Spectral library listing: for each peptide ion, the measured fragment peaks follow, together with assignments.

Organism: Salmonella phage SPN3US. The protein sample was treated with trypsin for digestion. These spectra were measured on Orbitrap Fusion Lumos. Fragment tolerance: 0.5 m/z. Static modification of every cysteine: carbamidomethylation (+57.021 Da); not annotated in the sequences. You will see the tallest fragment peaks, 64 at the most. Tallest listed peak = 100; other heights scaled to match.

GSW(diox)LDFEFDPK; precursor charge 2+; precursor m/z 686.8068
<peaks>
110.08   4
117.20   4
120.16   9 "Imm-F"
127.12   5 "b2-H2O"
129.15   10 "y1-H2O"
130.21   4
136.09   8
144.08   7
145.17   7 "b2"
146.17   4
147.11   9 "y1"
163.09   5
173.13   5
174.12   30
175.15   6
185.11   4
187.15   5
191.12   12
197.20   4
199.19   4
201.20   4
202.09   8
226.21   13 "y2-H2O"
227.18   4
235.22   4
244.21   100 "y2"
263.11   5
268.20   6
269.15   6
272.16   4
277.13   6
286.19   4
287.22   5
304.15   6
306.22   4
317.18   6
335.17   4 "a3"
341.13   4 "y3-H2O"
345.09   32 "b3-H2O"
357.24   5
359.21   8 "y3"
363.10   29 "b3"
374.16   4
385.24   5
386.22   4
392.12   10 "y6++"
447.21   6
448.19   5
506.25   12 "y4"
539.19   6
613.35   5
635.28   11 "y5"
654.27   5
760.35   5
767.27   6
782.33   23 "y6"
873.37   5
874.39   14
875.41   13
897.34   44 "y7"
898.29   4 "y7 13C"
987.42   4
988.51   4
1010.38   20 "y8"
</peaks>
Match confidence: strong, 90%